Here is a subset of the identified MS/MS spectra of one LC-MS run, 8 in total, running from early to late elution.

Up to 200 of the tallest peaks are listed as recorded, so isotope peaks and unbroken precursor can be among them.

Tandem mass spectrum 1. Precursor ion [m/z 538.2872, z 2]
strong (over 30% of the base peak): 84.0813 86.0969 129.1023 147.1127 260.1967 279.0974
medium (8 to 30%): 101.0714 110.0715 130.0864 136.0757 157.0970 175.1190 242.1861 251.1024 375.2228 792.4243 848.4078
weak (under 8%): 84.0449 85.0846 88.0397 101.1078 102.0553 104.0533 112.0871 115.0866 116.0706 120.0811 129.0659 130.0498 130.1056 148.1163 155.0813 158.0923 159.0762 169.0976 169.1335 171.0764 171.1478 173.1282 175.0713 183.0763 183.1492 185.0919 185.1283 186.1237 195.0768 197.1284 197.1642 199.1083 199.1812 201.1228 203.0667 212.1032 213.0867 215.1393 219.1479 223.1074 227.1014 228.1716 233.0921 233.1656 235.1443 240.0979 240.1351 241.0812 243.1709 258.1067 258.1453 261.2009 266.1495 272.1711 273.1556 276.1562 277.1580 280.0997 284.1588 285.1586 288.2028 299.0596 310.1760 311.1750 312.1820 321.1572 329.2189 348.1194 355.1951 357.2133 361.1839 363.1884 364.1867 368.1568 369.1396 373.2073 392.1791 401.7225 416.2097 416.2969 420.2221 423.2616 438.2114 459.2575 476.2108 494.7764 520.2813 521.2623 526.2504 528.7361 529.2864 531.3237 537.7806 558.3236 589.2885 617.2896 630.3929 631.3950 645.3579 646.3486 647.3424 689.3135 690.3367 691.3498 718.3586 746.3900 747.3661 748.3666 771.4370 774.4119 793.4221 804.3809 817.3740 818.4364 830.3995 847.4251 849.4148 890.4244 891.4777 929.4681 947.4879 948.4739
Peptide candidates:
1) KVTGTLDAN[Deamidated]R	85%
Ion assignments: 84.08 (Imm-K-17), 85.08 (Imm-K-17 13C), 86.10 (Imm-L/I), 88.04 (Imm-D), 101.11 (a1), 112.09 (Imm-R-17), 158.09 (y1-17), 175.12 (y1), 228.17 (b2), 235.14 (b5-18(2+)), 329.22 (b3), 361.18 (y3), 476.21 (y4), 529.29 (prec-18(2+)), 589.29 (y5), 690.34 (y6), 747.37 (y7), 748.37 (y7 13C), 830.40 (y8-18), 848.41 (y8), 849.41 (y8 13C), 929.47 (y9-18), 947.49 (y9)

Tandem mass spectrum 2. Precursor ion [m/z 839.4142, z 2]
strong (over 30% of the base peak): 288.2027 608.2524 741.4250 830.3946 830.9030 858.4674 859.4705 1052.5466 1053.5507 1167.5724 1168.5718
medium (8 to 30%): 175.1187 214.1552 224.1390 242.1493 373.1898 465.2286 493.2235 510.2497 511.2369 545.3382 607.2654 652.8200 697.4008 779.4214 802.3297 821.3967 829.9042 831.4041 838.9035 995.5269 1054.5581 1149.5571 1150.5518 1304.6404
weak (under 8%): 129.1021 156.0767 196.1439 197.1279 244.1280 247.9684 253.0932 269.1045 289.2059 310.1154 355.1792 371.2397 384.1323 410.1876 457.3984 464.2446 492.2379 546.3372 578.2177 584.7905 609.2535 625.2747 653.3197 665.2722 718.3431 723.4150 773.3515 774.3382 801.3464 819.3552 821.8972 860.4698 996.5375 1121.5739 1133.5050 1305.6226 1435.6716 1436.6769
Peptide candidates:
1) QLMHN[Deamidated]GHPSEKEIR with an M+1 precursor	90%
Ion assignments: 175.12 (y1), 214.16 (a2), 224.14 (b2-18), 242.15 (b2), 253.09 (internal-HN[Deamidated]), 269.10 (internal-MH), 288.20 (y2), 289.21 (y2 13C), 310.12 (internal-HN[Deamidated]G), 355.18 (b3-18), 373.19 (b3), 384.13 (internal-MHN[Deamidated]), 492.24 (b4-18), 493.22 (b4-17), 510.25 (b4), 545.34 (y4), 546.34 (y4 13C), 607.27 (b5-18), 608.25 (b5-17), 609.25 (b5-17 13C), 625.27 (b5), 652.82 (y11(2+)), 653.32 (y11(2+) 13C), 665.27 (b6-17), 718.34 (y12(2+)), 801.35 (b7-18), 802.33 (b7-17), 819.36 (b7), 829.90 (prec-18(2+)), 830.39 (prec-17(2+)), 830.90 (prec-17(2+) 13C), 831.40 (prec-17(2+) 13C2), 858.47 (y7), 859.47 (y7 13C), 860.47 (y7 13C2), 995.53 (y8), 996.54 (y8 13C), 1052.55 (y9), 1053.55 (y9 13C), 1054.56 (y9 13C2), 1149.56 (y10-18), 1150.55 (y10-18 13C), 1167.57 (y10), 1168.57 (y10 13C), 1304.64 (y11), 1435.67 (y12), 1436.68 (y12 13C)

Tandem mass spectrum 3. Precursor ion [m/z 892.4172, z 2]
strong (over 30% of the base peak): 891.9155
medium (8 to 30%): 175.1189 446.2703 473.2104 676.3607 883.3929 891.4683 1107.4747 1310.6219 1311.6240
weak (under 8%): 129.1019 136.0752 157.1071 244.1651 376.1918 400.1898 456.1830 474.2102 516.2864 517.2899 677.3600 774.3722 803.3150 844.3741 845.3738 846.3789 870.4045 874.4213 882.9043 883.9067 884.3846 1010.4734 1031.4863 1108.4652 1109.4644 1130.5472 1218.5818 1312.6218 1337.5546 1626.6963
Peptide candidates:
1) RGSGDTSISMDTEASIR with an M+1 precursor	90%
Ion assignments: 157.11 (y1-18), 175.12 (y1), 446.27 (y4), 456.18 (b5-17), 473.21 (b5), 474.21 (b5 13C), 676.36 (y6), 677.36 (y6 13C), 774.37 (b8), 844.37 (b9-17), 845.37 (b9-17 13C), 846.38 (b9-17 13C2), 882.90 (prec-18(2+)), 883.39 (prec-17(2+)), 891.92 (prec(2+)), 1107.47 (b11), 1310.62 (y12), 1311.62 (y12 13C), 1312.62 (y12 13C2), 1337.55 (b13)

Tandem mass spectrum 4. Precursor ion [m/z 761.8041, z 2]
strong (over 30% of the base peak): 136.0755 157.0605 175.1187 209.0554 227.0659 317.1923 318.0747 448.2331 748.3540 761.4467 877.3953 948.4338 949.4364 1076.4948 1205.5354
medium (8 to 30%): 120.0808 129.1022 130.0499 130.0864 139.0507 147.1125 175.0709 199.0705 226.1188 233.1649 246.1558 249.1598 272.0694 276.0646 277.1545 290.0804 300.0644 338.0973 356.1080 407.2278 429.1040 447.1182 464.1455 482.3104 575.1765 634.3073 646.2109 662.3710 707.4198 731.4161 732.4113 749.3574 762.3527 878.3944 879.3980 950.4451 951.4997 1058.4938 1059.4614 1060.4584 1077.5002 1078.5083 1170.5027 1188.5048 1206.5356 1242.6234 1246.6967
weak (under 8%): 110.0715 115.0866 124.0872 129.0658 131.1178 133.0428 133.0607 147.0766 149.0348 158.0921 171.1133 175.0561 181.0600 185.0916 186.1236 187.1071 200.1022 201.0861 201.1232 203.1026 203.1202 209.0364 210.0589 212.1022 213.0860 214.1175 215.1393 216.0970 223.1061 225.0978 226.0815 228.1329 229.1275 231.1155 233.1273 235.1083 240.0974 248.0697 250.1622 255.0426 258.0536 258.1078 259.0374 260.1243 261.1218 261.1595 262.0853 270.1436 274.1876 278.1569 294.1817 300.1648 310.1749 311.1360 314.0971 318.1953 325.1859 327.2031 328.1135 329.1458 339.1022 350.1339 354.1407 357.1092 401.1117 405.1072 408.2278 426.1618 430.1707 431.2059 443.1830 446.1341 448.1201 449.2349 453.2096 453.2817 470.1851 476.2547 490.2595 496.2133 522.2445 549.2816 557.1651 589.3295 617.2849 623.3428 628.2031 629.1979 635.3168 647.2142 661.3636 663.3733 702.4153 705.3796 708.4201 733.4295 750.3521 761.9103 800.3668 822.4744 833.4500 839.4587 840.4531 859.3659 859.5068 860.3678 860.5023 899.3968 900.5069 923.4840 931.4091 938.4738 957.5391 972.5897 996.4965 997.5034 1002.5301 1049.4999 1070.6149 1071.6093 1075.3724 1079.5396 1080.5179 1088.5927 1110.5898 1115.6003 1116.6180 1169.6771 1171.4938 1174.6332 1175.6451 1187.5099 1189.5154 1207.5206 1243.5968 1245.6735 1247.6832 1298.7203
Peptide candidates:
1) [Acetyl]-DC[Carbamidomethyl]EQAENWMAAR	85%
Ion assignments: 130.05 (a1), 133.04 (Imm-C(cam)), 158.09 (y1-17), 175.12 (y1), 200.10 (internal-QA), 201.09 (internal-AE), 229.13 (y2-17), 240.10 (internal-EQ-18), 246.16 (y2), 258.11 (internal-EQ), 290.08 (a2), 300.06 (b2-18), 300.16 (y3-17), 311.14 (internal-EQA-18), 317.19 (y3), 318.07 (b2), 318.20 (y3 13C), 329.15 (internal-EQA), 429.10 (b3-18), 430.17 (internal-ENW), 431.21 (y4-17), 447.12 (b3), 448.12 (b3 13C), 448.23 (y4), 449.23 (y4 13C), 557.17 (b4-18), 575.18 (b4), 617.28 (y5-17), 628.20 (b5-18), 634.31 (y5), 646.21 (b5), 647.21 (b5 13C), 748.35 (y6), 749.36 (y6 13C), 860.37 (y7-17), 877.40 (y7), 878.39 (y7 13C), 879.40 (y7 13C2), 931.41 (y8-17), 948.43 (y8), 949.44 (y8 13C), 950.45 (y8 13C2), 1059.46 (y9-17), 1060.46 (y9-17 13C), 1075.37 (b8), 1076.49 (y9), 1077.50 (y9 13C), 1078.51 (y9 13C2), 1188.50 (y10-17), 1189.52 (y10-17 13C), 1205.54 (y10), 1206.54 (y10 13C)

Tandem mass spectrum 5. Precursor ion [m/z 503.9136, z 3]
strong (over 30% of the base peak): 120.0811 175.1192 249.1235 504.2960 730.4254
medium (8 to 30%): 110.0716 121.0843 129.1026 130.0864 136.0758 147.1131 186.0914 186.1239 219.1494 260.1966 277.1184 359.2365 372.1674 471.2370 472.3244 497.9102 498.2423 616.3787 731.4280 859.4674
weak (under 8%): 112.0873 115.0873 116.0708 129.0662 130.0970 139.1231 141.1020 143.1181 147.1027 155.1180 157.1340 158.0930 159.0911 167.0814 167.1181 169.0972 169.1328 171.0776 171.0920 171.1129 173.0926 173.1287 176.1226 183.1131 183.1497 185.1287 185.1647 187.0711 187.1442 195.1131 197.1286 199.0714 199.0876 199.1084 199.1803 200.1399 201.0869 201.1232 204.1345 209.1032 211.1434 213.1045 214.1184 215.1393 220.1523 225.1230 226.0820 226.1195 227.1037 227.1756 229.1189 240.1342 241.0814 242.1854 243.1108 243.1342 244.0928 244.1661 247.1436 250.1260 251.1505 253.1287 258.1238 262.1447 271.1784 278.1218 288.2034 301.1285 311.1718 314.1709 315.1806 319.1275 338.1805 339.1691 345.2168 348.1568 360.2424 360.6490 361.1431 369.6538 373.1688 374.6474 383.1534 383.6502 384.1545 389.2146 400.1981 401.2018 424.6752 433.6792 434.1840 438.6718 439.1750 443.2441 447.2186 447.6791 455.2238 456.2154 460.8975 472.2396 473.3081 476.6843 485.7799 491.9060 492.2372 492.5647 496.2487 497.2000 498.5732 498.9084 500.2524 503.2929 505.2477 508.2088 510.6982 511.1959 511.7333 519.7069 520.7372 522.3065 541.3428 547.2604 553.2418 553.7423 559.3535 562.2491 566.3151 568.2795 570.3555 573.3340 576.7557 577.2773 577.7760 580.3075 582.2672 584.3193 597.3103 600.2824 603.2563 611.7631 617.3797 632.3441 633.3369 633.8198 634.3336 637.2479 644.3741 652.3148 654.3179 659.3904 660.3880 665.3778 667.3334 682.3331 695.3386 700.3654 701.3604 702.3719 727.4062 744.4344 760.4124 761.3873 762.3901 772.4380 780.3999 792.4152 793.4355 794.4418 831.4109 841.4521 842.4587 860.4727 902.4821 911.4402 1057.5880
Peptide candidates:
1) ENLLEEQGSIALR, carrying a calcium ion in place of two protons (+37.947 Da) at an undetermined site	90%
Ion assignments: 112.09 (Imm-R-17), 158.09 (y1-17), 175.12 (y1), 176.12 (y1 13C), 226.08 (b2-18), 244.09 (b2), 271.18 (y2-17), 288.20 (y2), 339.17 (b3-18), 359.24 (y3), 360.24 (y3 13C), 460.90 (y12(3+)), 472.32 (y4), 497.91 (prec-18(3+)), 498.24 (prec-17(3+)), 498.57 (prec-17(3+) 13C), 498.91 (prec-17(3+) 13C2), 511.73 (y9-18(2+)), 520.74 (y9(2+)), 541.34 (y5-18), 559.35 (y5), 568.28 (y10-18(2+)), 577.28 (y10(2+)), 577.78 (y10(2+) 13C), 616.38 (y6), 617.38 (y6 13C), 633.82 (y11(2+)), 637.25 (b5), 682.33 (y12-17(2+)), 727.41 (y7-17), 744.43 (y7)

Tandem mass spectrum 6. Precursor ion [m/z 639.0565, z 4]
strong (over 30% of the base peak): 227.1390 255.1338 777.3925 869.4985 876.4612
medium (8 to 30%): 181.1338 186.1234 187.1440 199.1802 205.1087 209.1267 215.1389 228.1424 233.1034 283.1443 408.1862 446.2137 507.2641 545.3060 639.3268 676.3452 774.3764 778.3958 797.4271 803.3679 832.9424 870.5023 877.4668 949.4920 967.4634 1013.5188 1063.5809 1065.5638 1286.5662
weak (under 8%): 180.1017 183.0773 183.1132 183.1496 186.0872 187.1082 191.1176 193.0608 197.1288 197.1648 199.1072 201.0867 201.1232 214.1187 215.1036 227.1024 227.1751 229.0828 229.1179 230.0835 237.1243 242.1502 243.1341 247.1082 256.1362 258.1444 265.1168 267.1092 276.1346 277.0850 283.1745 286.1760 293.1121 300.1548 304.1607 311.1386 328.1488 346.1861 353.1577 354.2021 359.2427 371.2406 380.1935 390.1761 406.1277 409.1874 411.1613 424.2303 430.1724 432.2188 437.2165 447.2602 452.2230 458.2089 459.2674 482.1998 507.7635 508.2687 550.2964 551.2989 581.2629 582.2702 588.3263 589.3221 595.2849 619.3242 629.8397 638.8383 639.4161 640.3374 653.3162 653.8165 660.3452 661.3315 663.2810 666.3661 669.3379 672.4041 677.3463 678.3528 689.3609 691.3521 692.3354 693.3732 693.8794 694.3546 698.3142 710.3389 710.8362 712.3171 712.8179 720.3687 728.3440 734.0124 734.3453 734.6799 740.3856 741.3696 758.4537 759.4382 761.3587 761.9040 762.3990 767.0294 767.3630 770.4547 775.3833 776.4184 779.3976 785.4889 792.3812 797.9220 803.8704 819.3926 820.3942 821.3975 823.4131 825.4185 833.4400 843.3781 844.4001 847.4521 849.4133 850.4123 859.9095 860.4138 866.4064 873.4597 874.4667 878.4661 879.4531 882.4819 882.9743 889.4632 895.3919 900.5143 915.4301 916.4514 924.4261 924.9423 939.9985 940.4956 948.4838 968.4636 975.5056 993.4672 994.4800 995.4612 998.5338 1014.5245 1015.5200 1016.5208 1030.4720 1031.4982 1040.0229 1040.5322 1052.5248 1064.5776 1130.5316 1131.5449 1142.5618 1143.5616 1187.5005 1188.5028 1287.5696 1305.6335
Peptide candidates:
1) [Delta:H(2)C(2)]-EVVAGSHELGQDYEHVTMLQER	85%
Ion assignments: 227.14 (a2), 228.14 (a2 13C), 237.12 (b2-18), 255.13 (b2), 256.14 (b2 13C), 300.15 (internal-ELG), 304.16 (y2), 353.16 (internal-AGSH), 354.20 (b3), 380.19 (y6-18(2+)), 411.16 (internal-GSHE), 430.17 (internal-YEH), 432.22 (y3), 437.22 (internal-HELG), 507.26 (y8(2+)), 507.76 (y8(2+) 13C), 508.27 (y8(2+) 13C2), 545.31 (y4), 653.32 (y10(2+)), 653.82 (y10(2+) 13C), 676.35 (y5), 677.35 (y5 13C), 678.35 (y5 13C2), 734.01 (y19(3+)), 767.03 (y20(3+)), 767.36 (y20(3+) 13C), 777.39 (y6), 778.40 (y6 13C), 779.40 (y6 13C2), 803.37 (y13(2+)), 803.87 (y13(2+) 13C), 859.91 (y14(2+)), 860.41 (y14(2+) 13C), 876.46 (y7), 877.47 (y7 13C), 878.47 (y7 13C2), 915.43 (y15-18(2+)), 924.43 (y15(2+)), 948.48 (b9), 1013.52 (y8), 1014.52 (y8 13C), 1015.52 (y8 13C2), 1016.52 (y8 13C3), 1142.56 (y9), 1143.56 (y9 13C), 1305.63 (y10)

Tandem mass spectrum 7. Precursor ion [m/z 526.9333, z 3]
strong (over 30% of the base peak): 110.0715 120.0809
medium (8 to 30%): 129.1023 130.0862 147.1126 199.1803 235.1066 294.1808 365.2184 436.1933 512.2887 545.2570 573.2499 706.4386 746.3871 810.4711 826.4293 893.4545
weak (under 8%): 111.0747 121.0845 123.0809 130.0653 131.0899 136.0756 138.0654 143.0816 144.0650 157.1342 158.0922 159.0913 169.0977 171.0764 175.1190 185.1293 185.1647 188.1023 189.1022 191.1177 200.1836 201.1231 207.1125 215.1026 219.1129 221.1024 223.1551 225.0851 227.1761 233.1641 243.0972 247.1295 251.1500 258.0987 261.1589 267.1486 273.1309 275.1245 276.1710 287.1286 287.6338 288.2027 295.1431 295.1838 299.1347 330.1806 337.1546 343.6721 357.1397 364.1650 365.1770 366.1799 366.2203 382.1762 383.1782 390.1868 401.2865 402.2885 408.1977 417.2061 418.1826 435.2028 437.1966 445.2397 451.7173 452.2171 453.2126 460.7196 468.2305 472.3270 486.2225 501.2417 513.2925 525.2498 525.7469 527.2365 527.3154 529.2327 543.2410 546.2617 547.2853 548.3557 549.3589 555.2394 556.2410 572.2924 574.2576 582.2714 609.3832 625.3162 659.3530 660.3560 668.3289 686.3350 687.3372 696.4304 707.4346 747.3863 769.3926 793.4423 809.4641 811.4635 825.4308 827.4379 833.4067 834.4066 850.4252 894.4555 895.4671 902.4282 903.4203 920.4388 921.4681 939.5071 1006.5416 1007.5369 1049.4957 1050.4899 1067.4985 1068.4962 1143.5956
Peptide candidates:
1) [Delta:H(2)C(2)]-SGQHHIFSFFAFK	90%
Ion assignments: 110.07 (Imm-H), 111.07 (Imm-H 13C), 120.08 (Imm-F), 121.08 (Imm-F 13C), 129.10 (y1-18), 130.09 (y1-17), 131.09 (y1-17 13C), 143.08 (a2), 147.11 (y1), 171.08 (b2), 191.12 (internal-FA-28), 207.11 (internal-FS-28), 219.11 (internal-FA), 223.16 (internal-HI-28), 233.16 (internal-IF-28), 235.11 (internal-FS), 247.13 (internal-HH-28), 251.15 (internal-HI), 261.16 (internal-IF), 267.15 (internal-FF-28), 275.12 (internal-HH), 276.17 (y2-18), 287.13 (b5(2+)), 294.18 (y2), 295.14 (internal-FF), 295.18 (y2 13C), 299.13 (b3), 330.18 (y5(2+)), 343.67 (b6(2+)), 364.17 (internal-FSF-18), 365.22 (y3), 366.18 (internal-FFA), 366.22 (y3 13C), 382.18 (internal-FSF), 383.18 (internal-FSF 13C), 408.20 (b7-18(2+)), 417.21 (b7(2+)), 418.18 (b4-18), 436.19 (b4), 437.20 (b4 13C), 451.72 (b8-18(2+)), 452.22 (b8-18(2+) 13C), 453.21 (internal-SFFA), 460.72 (b8(2+)), 512.29 (y4), 513.29 (y4 13C), 525.25 (b9-18(2+)), 525.75 (b9-18(2+) 13C), 545.26 (a5), 546.26 (a5 13C), 555.24 (b5-18), 556.24 (b5-18 13C), 573.25 (b5), 574.26 (b5 13C), 659.35 (y5), 660.36 (y5 13C), 668.33 (b6-18), 686.34 (b6), 687.34 (b6 13C), 746.39 (y6), 747.39 (y6 13C), 833.41 (b7), 834.41 (b7 13C), 893.45 (y7), 894.46 (y7 13C), 902.43 (b8-18), 920.44 (b8), 1006.54 (y8), 1007.54 (y8 13C), 1049.50 (b9-18), 1050.49 (b9-18 13C), 1067.50 (b9), 1068.50 (b9 13C), 1143.60 (y9)

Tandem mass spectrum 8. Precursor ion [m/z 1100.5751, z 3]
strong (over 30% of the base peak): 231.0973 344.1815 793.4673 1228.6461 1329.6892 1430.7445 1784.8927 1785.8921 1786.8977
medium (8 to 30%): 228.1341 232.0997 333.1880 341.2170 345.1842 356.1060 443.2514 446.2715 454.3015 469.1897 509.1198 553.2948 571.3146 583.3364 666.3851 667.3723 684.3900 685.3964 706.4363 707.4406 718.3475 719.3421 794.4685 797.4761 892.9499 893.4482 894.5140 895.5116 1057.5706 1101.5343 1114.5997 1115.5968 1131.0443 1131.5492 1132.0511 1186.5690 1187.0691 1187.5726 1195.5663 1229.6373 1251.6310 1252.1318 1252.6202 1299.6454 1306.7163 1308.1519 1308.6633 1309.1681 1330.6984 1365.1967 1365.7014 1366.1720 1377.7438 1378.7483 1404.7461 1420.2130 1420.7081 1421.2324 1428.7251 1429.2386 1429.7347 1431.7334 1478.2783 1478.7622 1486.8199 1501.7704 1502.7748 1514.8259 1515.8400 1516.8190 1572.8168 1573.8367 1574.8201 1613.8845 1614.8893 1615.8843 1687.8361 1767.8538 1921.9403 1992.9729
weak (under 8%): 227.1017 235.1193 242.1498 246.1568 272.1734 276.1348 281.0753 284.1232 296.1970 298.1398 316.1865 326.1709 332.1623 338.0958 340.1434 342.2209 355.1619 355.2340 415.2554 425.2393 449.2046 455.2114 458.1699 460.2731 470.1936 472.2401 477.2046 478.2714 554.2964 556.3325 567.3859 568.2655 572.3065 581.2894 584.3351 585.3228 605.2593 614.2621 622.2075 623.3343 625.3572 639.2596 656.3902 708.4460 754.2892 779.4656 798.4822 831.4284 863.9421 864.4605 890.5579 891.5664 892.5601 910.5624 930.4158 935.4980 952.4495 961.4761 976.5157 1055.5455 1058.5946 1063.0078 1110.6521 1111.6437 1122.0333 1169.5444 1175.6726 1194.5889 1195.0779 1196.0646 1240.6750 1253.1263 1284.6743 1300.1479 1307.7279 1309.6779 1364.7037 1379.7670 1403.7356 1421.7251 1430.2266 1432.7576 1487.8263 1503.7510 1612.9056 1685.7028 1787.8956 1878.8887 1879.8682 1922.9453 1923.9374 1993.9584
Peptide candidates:
1) TEIVQLLLQHMAHPDAATTNGYTPLHISAR with an M+1 precursor	99%
Ion assignments: 228.13 (internal-VQ), 231.10 (b2), 232.10 (b2 13C), 235.12 (internal-HP), 242.15 (internal-QL), 246.16 (y2), 284.12 (internal-PDA), 316.19 (a3), 326.17 (b3-18), 333.19 (y3), 340.14 (internal-HMA), 341.22 (internal-IVQ), 342.22 (internal-IVQ 13C), 344.18 (b3), 345.18 (b3 13C), 355.16 (internal-PDAA), 355.23 (internal-QLL), 415.26 (a4), 425.24 (b4-18), 443.25 (b4), 446.27 (y4), 454.30 (internal-IVQL), 477.20 (internal-HMAH), 553.29 (b5-18), 554.30 (b5-18 13C), 571.31 (b5), 583.34 (y5), 584.34 (y5 13C), 666.39 (b6-18), 667.37 (b6-17), 684.39 (b6), 685.40 (b6 13C), 779.47 (b7-18), 793.47 (y7), 794.47 (y7 13C), 797.48 (b7), 798.48 (b7 13C), 863.94 (b15(2+)), 892.56 (b8-18), 892.95 (y17(2+)), 893.45 (y17(2+) 13C), 894.51 (y8), 895.51 (y8 13C), 910.56 (b8), 961.48 (y18(2+)), 976.52 (b18-18(2+)), 1057.57 (y9), 1114.60 (y10), 1115.60 (y10 13C), 1122.03 (y21-18(2+)), 1131.04 (y21(2+)), 1131.55 (y21(2+) 13C), 1132.05 (y21(2+) 13C2), 1175.67 (b10), 1186.57 (y22-17(2+)), 1187.07 (y22-17(2+) 13C), 1187.57 (y22-17(2+) 13C2), 1194.59 (b22-17(2+)), 1228.65 (y11), 1251.63 (y23(2+)), 1252.13 (y23(2+) 13C), 1299.65 (y24-17(2+)), 1300.15 (y24-17(2+) 13C), 1306.72 (b11), 1307.73 (b11 13C), 1308.15 (y24(2+)), 1308.66 (y24(2+) 13C), 1309.17 (y24(2+) 13C2), 1309.68 (y24(2+) 13C3), 1329.69 (y12), 1330.70 (y12 13C), 1364.70 (y25(2+)), 1365.20 (y25(2+) 13C), 1365.70 (y25(2+) 13C2), 1377.74 (b12), 1378.75 (b12 13C), 1420.21 (y26-17(2+)), 1420.71 (y26-17(2+) 13C), 1428.73 (y26(2+)), 1429.24 (y26(2+) 13C), 1429.73 (y26(2+) 13C2), 1430.23 (y26(2+) 13C3), 1430.74 (y13), 1478.28 (y27(2+)), 1486.82 (a13), 1487.83 (a13 13C), 1501.77 (y14), 1502.77 (y14 13C), 1514.83 (b13), 1515.84 (b13 13C), 1572.82 (y15), 1687.84 (y16), 1767.85 (y17-17), 1784.89 (y17), 1785.89 (y17 13C), 1786.90 (y17 13C2), 1787.90 (y17 13C3), 1921.94 (y18), 1922.95 (y18 13C), 1923.94 (y18 13C2), 1992.97 (y19)

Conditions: The biological source of the sample is Mus musculus. The sample: material: whole brain lysate immunoprecipitate; treatment: control IgG IP; extract: gel plug in-gel tryptic digest. Proteins were subjected to digestion with trypsin. Note that the instrument was Q Exactive Plus.